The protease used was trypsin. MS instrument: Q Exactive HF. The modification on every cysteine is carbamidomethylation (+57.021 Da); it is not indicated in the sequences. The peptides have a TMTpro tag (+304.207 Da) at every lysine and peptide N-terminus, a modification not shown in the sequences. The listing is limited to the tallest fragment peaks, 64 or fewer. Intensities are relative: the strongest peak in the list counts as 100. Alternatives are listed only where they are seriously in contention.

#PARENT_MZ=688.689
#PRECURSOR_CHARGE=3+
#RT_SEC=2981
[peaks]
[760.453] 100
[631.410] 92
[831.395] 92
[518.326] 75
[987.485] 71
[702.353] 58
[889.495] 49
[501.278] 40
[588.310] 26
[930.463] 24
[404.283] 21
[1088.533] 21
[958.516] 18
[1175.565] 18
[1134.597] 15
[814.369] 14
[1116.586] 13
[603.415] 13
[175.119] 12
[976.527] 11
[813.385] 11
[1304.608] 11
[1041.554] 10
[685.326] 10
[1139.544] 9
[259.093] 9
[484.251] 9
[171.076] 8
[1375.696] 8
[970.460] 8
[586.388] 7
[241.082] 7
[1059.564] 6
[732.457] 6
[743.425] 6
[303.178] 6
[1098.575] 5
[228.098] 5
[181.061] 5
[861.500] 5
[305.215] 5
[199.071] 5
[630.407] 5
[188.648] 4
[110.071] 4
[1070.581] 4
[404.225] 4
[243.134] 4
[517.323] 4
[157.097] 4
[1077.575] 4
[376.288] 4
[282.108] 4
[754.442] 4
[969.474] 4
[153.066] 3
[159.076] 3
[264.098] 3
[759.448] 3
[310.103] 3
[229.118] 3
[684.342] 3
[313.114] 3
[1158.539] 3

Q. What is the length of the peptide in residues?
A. Its length is 17 residues.

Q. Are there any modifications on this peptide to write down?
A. No reportable modification.

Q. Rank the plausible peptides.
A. VNLEESTGVENSPTGAR
Reliability: high

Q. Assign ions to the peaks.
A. 175.119 y_1 | 303.178 y_3 | 404.225 y_4 | 501.278 y_5 | 588.310 y_6 | 702.353 y_7 | 831.395 y_8 | 930.463 y_9 | 987.485 y_10 | 1088.533 y_11 | 1175.565 y_12 | 1304.608 y_13 | 404.283 b_1 | 518.326 b_2 | 631.410 b_3 | 760.453 b_4 | 889.495 b_5 | 976.527 b_6 | 1077.575 b_7 | 1134.597 b_8 | 484.251 y_5-NH3 | 684.342 y_7-H2O | 685.326 y_7-NH3 | 813.385 y_8-H2O | 814.369 y_8-NH3 | 969.474 y_10-H2O | 970.460 y_10-NH3 | 1158.539 y_12-NH3 | 743.425 b_4-NH3 | 958.516 b_6-H2O | 1059.564 b_7-H2O | 1116.586 b_8-H2O | 376.288 a_1 | 603.415 a_3 | 732.457 a_4 | 861.500 a_5 | 157.097 internal-GV | 159.076 internal-TG | 229.118 internal-VE | 241.082 internal-EE-H2O | 243.134 internal-LE | 259.093 internal-EE | 305.215 cleaved tag

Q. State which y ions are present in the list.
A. y1, y3, y4, y5, y6, y7, y8, y9, y10, y11, y12 and y13.

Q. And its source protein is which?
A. Sec1 family domain-containing protein 1 (Scfd1, Q62991), residues 287 to 303.

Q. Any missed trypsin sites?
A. There are none.

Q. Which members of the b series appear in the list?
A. b1, b2, b3, b4, b5, b6, b7 and b8.